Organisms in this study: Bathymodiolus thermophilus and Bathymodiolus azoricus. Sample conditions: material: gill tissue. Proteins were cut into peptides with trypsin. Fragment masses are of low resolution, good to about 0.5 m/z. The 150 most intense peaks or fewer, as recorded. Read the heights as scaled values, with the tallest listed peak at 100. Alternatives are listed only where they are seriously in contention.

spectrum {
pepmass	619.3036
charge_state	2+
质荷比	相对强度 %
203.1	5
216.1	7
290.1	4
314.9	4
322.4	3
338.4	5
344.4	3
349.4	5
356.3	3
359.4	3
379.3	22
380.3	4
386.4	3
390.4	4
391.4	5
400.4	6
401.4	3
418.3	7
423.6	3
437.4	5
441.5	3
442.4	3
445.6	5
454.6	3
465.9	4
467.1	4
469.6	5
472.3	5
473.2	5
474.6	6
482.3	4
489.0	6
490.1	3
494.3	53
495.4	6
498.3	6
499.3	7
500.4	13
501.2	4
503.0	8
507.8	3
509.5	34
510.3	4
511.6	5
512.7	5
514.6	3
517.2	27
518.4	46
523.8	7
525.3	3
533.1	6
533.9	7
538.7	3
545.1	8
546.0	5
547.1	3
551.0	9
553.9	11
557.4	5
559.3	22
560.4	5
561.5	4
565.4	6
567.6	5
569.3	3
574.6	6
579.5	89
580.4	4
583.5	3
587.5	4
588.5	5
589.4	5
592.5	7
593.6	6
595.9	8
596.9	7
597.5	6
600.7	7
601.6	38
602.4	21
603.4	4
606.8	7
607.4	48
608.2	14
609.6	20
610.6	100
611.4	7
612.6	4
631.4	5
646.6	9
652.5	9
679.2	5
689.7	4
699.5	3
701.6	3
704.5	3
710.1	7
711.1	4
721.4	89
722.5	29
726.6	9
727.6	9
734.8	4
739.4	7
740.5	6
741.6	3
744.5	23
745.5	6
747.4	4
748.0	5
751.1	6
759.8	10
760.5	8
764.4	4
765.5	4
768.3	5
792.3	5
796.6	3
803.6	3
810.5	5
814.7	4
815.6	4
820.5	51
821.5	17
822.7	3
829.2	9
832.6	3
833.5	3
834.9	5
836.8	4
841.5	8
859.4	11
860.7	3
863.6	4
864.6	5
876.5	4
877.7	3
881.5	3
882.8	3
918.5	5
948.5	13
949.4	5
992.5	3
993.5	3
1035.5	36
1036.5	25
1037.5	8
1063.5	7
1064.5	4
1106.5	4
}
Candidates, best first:
- MASQVNIDGFR (confidence 99%)
Modified residues: none | Molecular formula: C52H84N16O17S | Mass error: +0.4 ppm | Share of listed intensity explained: 47% | Residues whose order the peaks leave open: G9-F10
Matched peaks: 203.1 b2; 290.1 b3; 379.3 y3; 380.3 y3 13C; 418.3 b4; 494.3 y4; 495.4 y4 13C; 499.3 b5-H2O; 509.5 y9-H2O++; 517.2 b5; 518.4 y9++; 553.9 y10++; 589.4 y5-H2O; 607.4 y5; 610.6 parent-H2O++; 721.4 y6; 722.5 y6 13C; 744.5 b7; 745.5 b7 13C; 820.5 y7; 821.5 y7 13C; 859.4 b8; 948.5 y8; 949.4 y8 13C; 1035.5 y9; 1036.5 y9 13C; 1063.5 b10; 1064.5 b10 13C